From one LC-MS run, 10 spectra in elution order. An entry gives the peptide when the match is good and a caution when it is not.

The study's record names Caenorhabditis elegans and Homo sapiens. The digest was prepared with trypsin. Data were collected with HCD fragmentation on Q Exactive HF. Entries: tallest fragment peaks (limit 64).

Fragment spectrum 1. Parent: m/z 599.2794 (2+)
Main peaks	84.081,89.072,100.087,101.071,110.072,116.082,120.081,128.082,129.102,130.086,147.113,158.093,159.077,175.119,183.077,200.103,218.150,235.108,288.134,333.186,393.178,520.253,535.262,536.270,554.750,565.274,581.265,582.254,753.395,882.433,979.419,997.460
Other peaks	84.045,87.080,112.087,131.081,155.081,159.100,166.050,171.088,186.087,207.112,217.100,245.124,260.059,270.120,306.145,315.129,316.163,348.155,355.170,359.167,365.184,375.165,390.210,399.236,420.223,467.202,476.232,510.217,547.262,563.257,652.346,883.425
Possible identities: {"AQDETYRDAK isolated at M+1": "strong, 90%"}
Precursor neutral mass: 1196.544 Da (M+1 peak) | Stretches of unproven order: Y6-D8
Peak identities:
997.460 → y8
200.103 → b2
183.077 → b2-17
147.113 → y1
218.150 → y2
129.102 → y1-18
84.081 → immonium K-17
979.419 → b8
882.433 → y7
130.086 → y1-17
753.395 → y6
554.750 → y9-17^2
101.071 → immonium Q
563.257 → y9^2
112.087 → immonium R-17
315.129 → b3
84.045 → immonium E-18
652.346 → y5

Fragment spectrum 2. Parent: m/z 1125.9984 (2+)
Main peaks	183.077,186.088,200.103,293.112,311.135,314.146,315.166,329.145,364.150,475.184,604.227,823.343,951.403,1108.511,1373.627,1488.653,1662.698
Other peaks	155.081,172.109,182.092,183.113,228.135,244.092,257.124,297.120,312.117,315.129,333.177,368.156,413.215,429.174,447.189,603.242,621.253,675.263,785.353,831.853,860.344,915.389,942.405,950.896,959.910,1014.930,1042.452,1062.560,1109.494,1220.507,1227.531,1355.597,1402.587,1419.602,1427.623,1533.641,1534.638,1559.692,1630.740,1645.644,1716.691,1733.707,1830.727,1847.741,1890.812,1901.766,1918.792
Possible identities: {"QAEYEAADARDQANEANAQVS": "very strong, 99%"}
Mass error: +1.7 ppm | Precursor neutral mass: 2249.982 Da | Stretches of unproven order: Q1-A2, Y4-E5, A9-D11, Q12-A13, N17-A18, Q19-S21
Peak identities:
200.103 → b2
329.145 → b3
314.146 → int(QAN)
293.112 → int(EY)
951.403 → b18-17^2
475.184 → b4-17
183.077 → b2-17
1662.698 → b15
604.227 → b5-17
1373.627 → y13
311.135 → b3-18
823.343 → b15-17^2
364.150 → int(AEY)
315.166 → y3-18
186.088 → int(AN)
1488.653 → y14
172.109 → a2
312.117 → b3-17
182.092 → b2-18
1630.740 → y16
333.177 → y3
1830.727 → b17-17
1733.707 → b16
1645.644 → b15-17
915.389 → b17-18^2
1014.930 → b19-18^2
959.910 → b18^2
1402.587 → b13-17
1419.602 → b13
1220.507 → b11
675.263 → b6-17
1559.692 → y15
228.135 → int(QV)
603.242 → b5-18
1918.792 → b18
831.853 → b15^2
1716.691 → b16-17
950.896 → b18-18^2
257.124 → int(ANA)
1534.638 → b14 13C
860.344 → b8-18
1533.641 → b14
315.129 → int(DQA)
244.092 → int(DQ)
1890.812 → a18
621.253 → b5
1901.766 → b18-17
413.215 → int(NAQV)
429.174 → int(DQAN)

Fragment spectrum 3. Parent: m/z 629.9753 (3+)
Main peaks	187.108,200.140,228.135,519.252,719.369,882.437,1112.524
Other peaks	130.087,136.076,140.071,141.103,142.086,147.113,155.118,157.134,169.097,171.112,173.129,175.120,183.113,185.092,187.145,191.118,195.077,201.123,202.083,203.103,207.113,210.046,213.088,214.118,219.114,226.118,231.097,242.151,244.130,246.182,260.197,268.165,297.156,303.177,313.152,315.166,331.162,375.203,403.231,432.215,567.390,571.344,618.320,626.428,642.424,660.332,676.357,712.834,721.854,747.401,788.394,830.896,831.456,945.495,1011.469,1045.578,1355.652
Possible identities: {"NIFASGK(+58.01)TEYTVSEQR": "moderate, 70%"}
Precursor neutral mass: 1886.904 Da
Peak identities:
200.140 → a2
187.108 → int(VS)
1112.524 → y9
519.252 → y4
228.135 → b2
719.369 → y6
882.437 → y7
183.113 → int(TV-18)
1011.469 → y8
136.076 → immonium Y
175.120 → y1
303.177 → y2
618.320 → y5
244.130 → int(GK(+58.01))
331.162 → int(SGK(+58.01))
219.114 → int(FA)
191.118 → int(FA-28)
173.129 → int(TV-28)
432.215 → y3
375.203 → b3
203.103 → int(TE-28)
213.088 → int(TE-18)
231.097 → int(TE)
201.123 → int(TV)
830.896 → y14^2
313.152 → int(SGK(+58.01)-18)
712.834 → y12-18^2
1355.652 → y11
169.097 → int(VS-18)
721.854 → y12^2

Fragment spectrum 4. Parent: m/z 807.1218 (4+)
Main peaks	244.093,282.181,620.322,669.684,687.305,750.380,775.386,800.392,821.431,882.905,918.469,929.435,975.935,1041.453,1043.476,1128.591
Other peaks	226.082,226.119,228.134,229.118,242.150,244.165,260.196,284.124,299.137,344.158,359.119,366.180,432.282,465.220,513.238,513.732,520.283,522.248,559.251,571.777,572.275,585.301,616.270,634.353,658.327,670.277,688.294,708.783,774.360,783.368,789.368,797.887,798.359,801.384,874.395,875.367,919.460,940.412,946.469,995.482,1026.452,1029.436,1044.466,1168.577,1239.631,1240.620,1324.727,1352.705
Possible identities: {"QSRDEAIENVMADPNNYRDDDDVETLAK isolated at M+2": "strong, 90%"}
Precursor neutral mass: 3224.458 Da (M+2 peak) | Stretches of unproven order: Q1-E5, P14-E24, T25-A27
Peak identities:
882.905 → y15^2
687.305 → b6
1043.476 → b9
1041.453 → y18^2
800.392 → b7
929.435 → b8
975.935 → y17^2
244.093 → int(EN)
465.220 → b8^2
522.248 → b9^2
940.412 → y16^2
572.275 → b10^2 13C
571.777 → b10^2
226.082 → int(EN-18)
670.277 → b6-17
783.368 → b7-17
432.282 → y4
1026.452 → b27^3
513.238 → b9-18^2
513.732 → b9-17^2
284.124 → int(ADP)
616.270 → b5
344.158 → b6^2
229.118 → int(VE)
874.395 → y15-17^2

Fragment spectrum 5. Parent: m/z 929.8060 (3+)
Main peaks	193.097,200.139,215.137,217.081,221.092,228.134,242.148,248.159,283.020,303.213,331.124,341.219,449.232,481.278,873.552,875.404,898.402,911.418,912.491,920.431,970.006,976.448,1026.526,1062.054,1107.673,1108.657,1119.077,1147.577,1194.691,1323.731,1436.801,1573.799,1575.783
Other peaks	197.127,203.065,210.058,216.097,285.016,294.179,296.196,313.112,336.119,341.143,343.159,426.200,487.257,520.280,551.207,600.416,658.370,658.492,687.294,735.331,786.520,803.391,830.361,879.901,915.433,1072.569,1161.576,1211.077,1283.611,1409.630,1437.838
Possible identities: {"GYDSAGIAIDGSNEIESPHSSVALLRK isolated at M+1": "very strong, 99%"}
Precursor neutral mass: 2786.396 Da (M+1 peak) | Stretches of unproven order: G1-Y2, S4-G6, G11-E14, P18-H19, S21-V22, A23-L25, R26-K27
Peak identities:
1062.054 → y20^2
1107.673 → y10
1194.691 → y11
970.006 → y18^2
1323.731 → y12
193.097 → a2
912.491 → y17^2
1026.526 → y19^2
200.139 → y3-17^2
221.092 → b2
242.148 → int(AGI)
873.552 → y8
1436.801 → y13
331.124 → int(SNE)
303.213 → y2
600.416 → y5
735.331 → b8
336.119 → b3
551.207 → b6
216.097 → int(SAG)
313.112 → int(SNE-18)
786.520 → y7

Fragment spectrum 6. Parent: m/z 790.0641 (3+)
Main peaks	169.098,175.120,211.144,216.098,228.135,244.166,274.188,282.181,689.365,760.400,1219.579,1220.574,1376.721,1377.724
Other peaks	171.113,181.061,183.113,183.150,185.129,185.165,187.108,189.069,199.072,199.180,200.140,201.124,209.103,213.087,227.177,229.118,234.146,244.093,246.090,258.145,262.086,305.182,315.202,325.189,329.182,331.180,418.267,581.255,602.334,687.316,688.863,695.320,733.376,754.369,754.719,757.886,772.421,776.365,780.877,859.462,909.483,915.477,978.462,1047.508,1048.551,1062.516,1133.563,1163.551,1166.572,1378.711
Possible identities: {"SQIGTENM(+15.99)IPIGGHPQMMIAPK isolated at M+2": "strong, 90%"}
Precursor neutral mass: 2367.170 Da (M+2 peak) | Stretches of unproven order: S1-Q2, G4-I9, P10-I11, G12-H14, P15-I19, P21-K22
Peak identities:
216.098 → b2
244.166 → y2
1377.724 → y13 13C
1376.721 → y13
689.365 → y13^2 13C
228.135 → int(IGG)
282.181 → int(IAP)
688.863 → y13^2
915.477 → y8
325.189 → int(PIGG)
1166.572 → y11
199.072 → b2-17
329.182 → b3
315.202 → y3

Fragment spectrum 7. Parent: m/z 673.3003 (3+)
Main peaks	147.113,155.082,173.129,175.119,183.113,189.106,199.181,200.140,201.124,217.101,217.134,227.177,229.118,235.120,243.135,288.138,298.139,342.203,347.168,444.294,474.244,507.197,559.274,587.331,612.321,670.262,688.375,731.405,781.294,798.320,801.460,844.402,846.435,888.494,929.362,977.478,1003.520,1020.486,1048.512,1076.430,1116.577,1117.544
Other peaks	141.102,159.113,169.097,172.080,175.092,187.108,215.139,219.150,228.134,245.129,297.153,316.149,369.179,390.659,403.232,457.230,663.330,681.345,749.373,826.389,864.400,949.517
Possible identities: {"MTPHTIYPFMQYC(+57.02)GDR isolated at M+1": "very strong, 99%"}
Precursor neutral mass: 2016.879 Da (M+1 peak) | Stretches of unproven order: M1-I6, G14-D15
Peak identities:
175.119 → y1
670.262 → y5
798.320 → y6
929.362 → y7
507.197 → y4
844.402 → b7
781.294 → y6-17
1076.430 → y8
347.168 → y3
826.389 → b7-18
663.330 → b6-18
681.345 → b6
390.659 → y6-18^2

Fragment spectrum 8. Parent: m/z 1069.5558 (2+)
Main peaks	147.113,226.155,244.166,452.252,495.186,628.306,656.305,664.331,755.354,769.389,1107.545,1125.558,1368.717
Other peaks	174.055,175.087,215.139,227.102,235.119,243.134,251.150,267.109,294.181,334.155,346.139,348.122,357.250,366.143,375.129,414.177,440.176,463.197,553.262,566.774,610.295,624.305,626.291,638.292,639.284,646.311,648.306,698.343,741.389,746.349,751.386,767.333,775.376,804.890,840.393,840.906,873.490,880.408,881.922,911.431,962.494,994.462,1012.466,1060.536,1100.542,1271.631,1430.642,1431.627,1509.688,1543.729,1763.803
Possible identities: {"ELFEHLPHEYVDVATLPK isolated at M+1": "very strong, 99%"}
Precursor neutral mass: 2137.097 Da (M+1 peak) | Stretches of unproven order: E1-L2, F3-H5, P7-E9, V11-D12, A14-T15
Peak identities:
244.166 → y2
656.305 → b5
1368.717 → y12
755.354 → b12^2
769.389 → b6
147.113 → y1
628.306 → a5
226.155 → y2-18
746.349 → b12-18^2
881.922 → b15-18^2
638.292 → b5-18
804.890 → b13^2
741.389 → a6
648.306 → b10^2
267.109 → int(EH)
357.250 → y3
243.134 → b2
251.150 → int(HL)
626.291 → int(PHEYV)
215.139 → a2
235.119 → int(PH)
1509.688 → b12
414.177 → int(FEH)
566.774 → b9^2
1060.536 → prec-17^2

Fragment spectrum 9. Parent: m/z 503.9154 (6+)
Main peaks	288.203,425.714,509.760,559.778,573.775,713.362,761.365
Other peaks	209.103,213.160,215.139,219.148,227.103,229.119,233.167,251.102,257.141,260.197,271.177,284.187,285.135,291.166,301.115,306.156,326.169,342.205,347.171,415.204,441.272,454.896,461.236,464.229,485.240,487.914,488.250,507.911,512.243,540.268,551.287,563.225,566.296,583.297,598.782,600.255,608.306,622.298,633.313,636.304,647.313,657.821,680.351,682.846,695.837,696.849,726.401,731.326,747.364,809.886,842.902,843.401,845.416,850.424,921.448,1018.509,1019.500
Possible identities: {"APPVEHFDRQHFVEYFPAHFYDLR isolated at M+1": "strong, 90%"}
Precursor neutral mass: 3017.449 Da (M+1 peak) | Stretches of unproven order: A1-F7, D8-H11, V13-E14, Y21-D22, L23-R24
Peak identities:
288.203 → y2
713.362 → y5
509.760 → y8^2
425.714 → y6^2
566.296 → y4
850.424 → y6
563.225 → int(HFYD)
306.156 → int(PAH)
209.103 → int(AH)
921.448 → y7
229.119 → int(VE)
1018.509 → y8
488.250 → b12^3 13C
257.141 → int(HF-28)
461.236 → y7^2
285.135 → int(HF)
657.821 → b11^2
747.364 → y17^3
843.401 → y13-18^2
845.416 → b14^2
271.177 → y2-17
583.297 → y9^2
487.914 → b12^3

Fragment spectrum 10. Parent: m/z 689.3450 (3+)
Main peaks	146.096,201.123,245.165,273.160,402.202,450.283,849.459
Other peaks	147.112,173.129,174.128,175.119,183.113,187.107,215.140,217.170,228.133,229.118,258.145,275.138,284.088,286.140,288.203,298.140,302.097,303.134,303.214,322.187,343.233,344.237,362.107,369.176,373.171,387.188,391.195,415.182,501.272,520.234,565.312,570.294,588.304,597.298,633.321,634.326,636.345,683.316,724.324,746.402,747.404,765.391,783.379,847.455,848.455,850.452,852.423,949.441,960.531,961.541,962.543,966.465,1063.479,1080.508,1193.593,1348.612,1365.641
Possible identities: {"(+26.02)-VFEVSLGDLNNSEADFRK": "strong, 90%"}
Mass error: +0.7 ppm | Precursor neutral mass: 2065.013 Da | Stretches of unproven order: V1-F2, G7-D8
Peak identities:
245.165 → a2
273.160 → b2
402.202 → b3
450.283 → y3
201.123 → int(SL)
173.129 → int(SL-28)
852.423 → y7
1080.508 → y9
966.465 → y8
501.272 → b4
636.345 → y5
1365.641 → y12
570.294 → b5-18
286.140 → int(LGD)
765.391 → y6
373.171 → int(SLGD)
1063.479 → y9-17
1193.593 → y10
229.118 → int(EV)
565.312 → y4
683.316 → y12^2
183.113 → int(SL-18)
588.304 → b5
783.379 → y14^2
949.441 → y8-17
147.112 → y1
1348.612 → y12-17
597.298 → y10^2
228.133 → int(LN)
258.145 → int(SLG)
303.214 → y2
187.107 → int(VS)